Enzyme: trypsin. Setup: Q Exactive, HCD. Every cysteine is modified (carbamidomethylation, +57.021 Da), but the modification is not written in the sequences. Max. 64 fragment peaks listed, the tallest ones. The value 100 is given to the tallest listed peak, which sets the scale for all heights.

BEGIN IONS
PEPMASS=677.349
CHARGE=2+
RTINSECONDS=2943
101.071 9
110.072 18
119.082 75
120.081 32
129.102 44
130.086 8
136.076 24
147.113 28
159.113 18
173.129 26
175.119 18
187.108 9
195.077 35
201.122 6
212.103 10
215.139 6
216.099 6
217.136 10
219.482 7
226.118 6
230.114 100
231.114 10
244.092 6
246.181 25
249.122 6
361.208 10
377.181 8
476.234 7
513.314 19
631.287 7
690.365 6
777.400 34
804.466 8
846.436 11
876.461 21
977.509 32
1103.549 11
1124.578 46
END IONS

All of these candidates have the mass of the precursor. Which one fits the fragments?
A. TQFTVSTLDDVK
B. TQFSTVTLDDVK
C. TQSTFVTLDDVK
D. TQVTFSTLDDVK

TQFTVSTLDDVK, option A.

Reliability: very strong
Explained peaks: imm. Q 101.071 | imm. F 120.081 | y1-18 129.102 | y1-17 130.086 | y1 147.113 | internal VS-28 159.113 | internal TV-28 173.129 | internal VS 187.108 | internal TV 201.122 | b2-18 212.103 | internal TL 215.139 | b2 230.114 | internal FT-18 231.114 | y2 246.181 | internal FT 249.122 | y3 361.208 | b3 377.181 | y4 476.234 | y6 690.365 | y7 777.400 | y8 876.461 | y9 977.509 | y10 1124.578